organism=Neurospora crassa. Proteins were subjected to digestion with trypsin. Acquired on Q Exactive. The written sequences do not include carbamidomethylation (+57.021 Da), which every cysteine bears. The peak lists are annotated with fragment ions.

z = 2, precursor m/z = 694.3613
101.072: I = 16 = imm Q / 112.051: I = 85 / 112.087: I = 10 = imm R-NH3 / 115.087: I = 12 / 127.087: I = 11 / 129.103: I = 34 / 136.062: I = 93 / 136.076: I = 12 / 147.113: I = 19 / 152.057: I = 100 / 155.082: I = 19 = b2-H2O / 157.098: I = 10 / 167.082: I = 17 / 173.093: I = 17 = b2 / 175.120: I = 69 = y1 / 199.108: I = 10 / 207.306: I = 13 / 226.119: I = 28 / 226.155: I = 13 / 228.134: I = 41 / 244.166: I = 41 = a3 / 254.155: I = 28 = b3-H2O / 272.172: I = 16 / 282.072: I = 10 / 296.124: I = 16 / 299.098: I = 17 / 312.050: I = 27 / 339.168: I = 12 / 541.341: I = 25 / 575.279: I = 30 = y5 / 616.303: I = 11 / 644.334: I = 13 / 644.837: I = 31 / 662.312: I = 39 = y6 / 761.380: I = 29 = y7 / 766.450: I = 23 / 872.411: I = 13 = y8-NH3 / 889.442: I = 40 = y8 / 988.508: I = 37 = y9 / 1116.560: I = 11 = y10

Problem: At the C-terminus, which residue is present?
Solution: R, arginine.

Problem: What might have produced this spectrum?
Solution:
  ATVQVQVSPTSDR: 99%

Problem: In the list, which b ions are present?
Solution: b2.

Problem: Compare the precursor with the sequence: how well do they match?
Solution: The deviation from the calculated m/z of 694.3624 is -1.6 ppm.

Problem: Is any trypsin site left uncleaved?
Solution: No missed sites.

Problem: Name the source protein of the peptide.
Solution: Aconitate hydratase, mitochondrial (tca-3, Q7S4W0), residues 556 to 568.